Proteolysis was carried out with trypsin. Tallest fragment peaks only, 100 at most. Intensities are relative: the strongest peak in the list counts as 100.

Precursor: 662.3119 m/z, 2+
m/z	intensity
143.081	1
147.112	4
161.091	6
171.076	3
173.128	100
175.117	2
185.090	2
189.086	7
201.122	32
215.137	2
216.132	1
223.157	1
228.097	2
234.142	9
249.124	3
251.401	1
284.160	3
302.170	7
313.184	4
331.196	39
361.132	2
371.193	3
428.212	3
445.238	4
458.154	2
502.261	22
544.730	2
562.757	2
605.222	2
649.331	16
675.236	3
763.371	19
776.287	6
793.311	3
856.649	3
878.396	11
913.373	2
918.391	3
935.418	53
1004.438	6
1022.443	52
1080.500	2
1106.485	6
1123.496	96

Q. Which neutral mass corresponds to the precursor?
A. The value is 1322.609 Da, the product of (m/z − 1.00728) and 2.

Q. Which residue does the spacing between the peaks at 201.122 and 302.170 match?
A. The interval measures 101.048 and matches threonine (T), residue mass 101.048.

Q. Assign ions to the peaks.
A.
147.112: y1+ +K
234.142: y2+ +S
331.196: y3+ +P
445.238: y4+ +N
502.261: y5+ +G
649.331: y6+ +F
763.371: y7+ +N
878.396: y8+ +D
935.418: y9+ +G
1022.443: y10+ +S
1123.496: y11+ +T
201.122: b2+ +SI
302.170: b3+ +T
216.132: y2-H2O+
313.184: y3-H2O+
918.391: y9-NH3+
1004.438: y10-H2O+
284.160: b3-H2O+
371.193: b4-H2O+
428.212: b5-H2O+
173.128: a2+
161.091: internal-TS-CO
171.076: internal-TS-H2O
185.090: internal-PS
189.086: internal-TS
215.137: internal-IT
361.132: internal-TSGD

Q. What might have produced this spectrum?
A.
1. SITSGDNFGNPSK (near certain)